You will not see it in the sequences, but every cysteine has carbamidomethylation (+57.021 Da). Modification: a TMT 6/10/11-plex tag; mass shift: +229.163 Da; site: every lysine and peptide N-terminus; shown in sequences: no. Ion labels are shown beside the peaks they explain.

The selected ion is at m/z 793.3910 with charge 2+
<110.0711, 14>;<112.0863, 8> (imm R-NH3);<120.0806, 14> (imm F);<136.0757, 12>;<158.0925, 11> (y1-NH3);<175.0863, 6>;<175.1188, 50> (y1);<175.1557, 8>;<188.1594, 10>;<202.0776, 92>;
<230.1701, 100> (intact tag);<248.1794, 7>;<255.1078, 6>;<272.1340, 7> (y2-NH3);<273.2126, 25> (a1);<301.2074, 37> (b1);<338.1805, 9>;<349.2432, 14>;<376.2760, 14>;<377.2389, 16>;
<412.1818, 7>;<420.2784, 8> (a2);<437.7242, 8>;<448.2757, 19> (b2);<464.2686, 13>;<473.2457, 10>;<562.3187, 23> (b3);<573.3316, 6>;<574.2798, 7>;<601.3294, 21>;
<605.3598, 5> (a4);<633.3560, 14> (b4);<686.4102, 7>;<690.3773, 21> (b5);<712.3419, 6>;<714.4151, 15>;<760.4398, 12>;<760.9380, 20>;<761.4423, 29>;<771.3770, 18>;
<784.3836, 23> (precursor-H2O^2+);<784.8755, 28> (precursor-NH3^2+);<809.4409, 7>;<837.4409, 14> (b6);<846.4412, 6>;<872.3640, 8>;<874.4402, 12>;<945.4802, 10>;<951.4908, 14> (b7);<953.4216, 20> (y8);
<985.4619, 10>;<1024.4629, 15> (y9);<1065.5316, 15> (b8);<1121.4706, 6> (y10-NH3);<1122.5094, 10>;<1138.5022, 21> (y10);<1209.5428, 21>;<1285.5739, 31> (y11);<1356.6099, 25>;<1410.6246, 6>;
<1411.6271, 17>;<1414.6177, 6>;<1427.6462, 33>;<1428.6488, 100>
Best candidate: AFNAGFNNMTNR - almost certain
Molecular formula: C65[13C]4H105N20[15N]O20S | Monoisotopic mass: 1584.7670 Da | Backbone bonds with an ion: 9 of 11 | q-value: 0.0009 | Cleavage: one end was not made by the enzyme | Order not shown by the fragments: M9-N11

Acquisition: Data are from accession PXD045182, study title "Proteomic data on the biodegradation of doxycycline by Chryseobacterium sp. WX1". Biological source: Chryseobacterium sp. P567. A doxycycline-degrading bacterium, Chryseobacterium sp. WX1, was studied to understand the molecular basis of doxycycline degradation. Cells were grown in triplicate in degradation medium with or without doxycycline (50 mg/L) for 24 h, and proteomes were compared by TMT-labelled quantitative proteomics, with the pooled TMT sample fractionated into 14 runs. Experimental condition: strain: WX1; material: cells; time: 24 h; medium: doxycycline degradation medium. Proteins were cut into peptides with trypsin. The spectra come from Orbitrap Exploris 480, and fragmentation was by HCD.